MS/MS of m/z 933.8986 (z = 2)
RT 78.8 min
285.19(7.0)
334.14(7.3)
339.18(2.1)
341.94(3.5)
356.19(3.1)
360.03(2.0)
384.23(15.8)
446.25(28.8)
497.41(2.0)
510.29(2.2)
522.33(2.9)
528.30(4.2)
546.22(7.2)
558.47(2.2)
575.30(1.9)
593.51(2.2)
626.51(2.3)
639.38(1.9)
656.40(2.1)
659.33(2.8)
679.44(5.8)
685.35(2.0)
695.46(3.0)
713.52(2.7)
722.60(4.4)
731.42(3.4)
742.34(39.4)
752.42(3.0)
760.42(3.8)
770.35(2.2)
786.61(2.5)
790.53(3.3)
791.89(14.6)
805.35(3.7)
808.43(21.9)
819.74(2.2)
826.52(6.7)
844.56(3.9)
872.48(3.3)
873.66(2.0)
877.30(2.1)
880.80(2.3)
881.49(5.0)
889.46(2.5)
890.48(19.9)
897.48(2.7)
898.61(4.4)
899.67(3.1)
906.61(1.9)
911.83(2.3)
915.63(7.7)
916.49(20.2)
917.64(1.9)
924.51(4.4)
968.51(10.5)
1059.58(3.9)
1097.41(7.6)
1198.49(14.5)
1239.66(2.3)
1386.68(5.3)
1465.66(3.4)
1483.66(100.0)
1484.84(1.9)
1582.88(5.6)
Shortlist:
#1 [Carbamidomethyl]-LNVPGMTEC[Carbamidomethyl]PSC[Carbamidomethyl]GEMK | 30%
Measured neutral mass: 1865.783 Da
Fragment assignments:
285.19(7.0) "b2"
334.14(7.3) "unknown"
339.18(2.1) "unknown"
341.94(3.5) "unknown"
356.19(3.1) "a3"
360.03(2.0) "unknown"
384.23(15.8) "b3"
446.25(28.8) "y4-H2O"
497.41(2.0) "unknown"
510.29(2.2) "a5"
522.33(2.9) "unknown"
528.30(4.2) "unknown"
546.22(7.2) "unknown"
558.47(2.2) "unknown"
575.30(1.9) "unknown"
593.51(2.2) "unknown"
626.51(2.3) "unknown"
639.38(1.9) "unknown"
656.40(2.1) "unknown"
659.33(2.8) "unknown"
679.44(5.8) "unknown"
685.35(2.0) "unknown"
695.46(3.0) "unknown"
713.52(2.7) "unknown"
722.60(4.4) "unknown"
731.42(3.4) "unknown"
742.34(39.4) "y13++"
752.42(3.0) "b7-H2O"
760.42(3.8) "unknown"
770.35(2.2) "b7"
786.61(2.5) "unknown"
790.53(3.3) "y7-H2O"
791.89(14.6) "y14++"
805.35(3.7) "unknown"
808.43(21.9) "y7"
819.74(2.2) "unknown"
826.52(6.7) "unknown"
844.56(3.9) "unknown"
872.48(3.3) "unknown"
873.66(2.0) "unknown"
877.30(2.1) "unknown"
880.80(2.3) "unknown"
881.49(5.0) "b8-H2O"
889.46(2.5) "unknown"
890.48(19.9) "unknown"
897.48(2.7) "unknown"
898.61(4.4) "unknown"
899.67(3.1) "unknown"
906.61(1.9) "unknown"
911.83(2.3) "unknown"
915.63(7.7) "unknown"
916.49(20.2) "unknown"
917.64(1.9) "unknown"
924.51(4.4) "unknown"
968.51(10.5) "y8"
1059.58(3.9) "b9"
1097.41(7.6) "y9"
1198.49(14.5) "y10"
1239.66(2.3) "unknown"
1386.68(5.3) "unknown"
1465.66(3.4) "y13-H2O"
1483.66(100.0) "y13"
1484.84(1.9) "y13 M+1"
1582.88(5.6) "y14"

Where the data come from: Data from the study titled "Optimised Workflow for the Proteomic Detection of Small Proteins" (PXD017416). The sample material stems from Bacillus subtilis subsp. subtilis str. 168. Cells sonicated; optional small-protein enrichment on 8.5 nm pore styrene-divinylbenzene resin; TCEP/iodoacetamide; digestion with trypsin, Lys-C or Arg-C (RapiGest in main experiment); C18 tips; nanoLC C18 20 cm; top20 CID on Orbitrap Elite or top10 HCD on Q Exactive. Conditions of this sample: strain: 168 trp+; material: cells; extract: trypsin digest; method: LTQ Orbitrap Elite, CID. The digest was prepared with trypsin. Dissociation method: CID. Fragment tolerance: 0.5 m/z.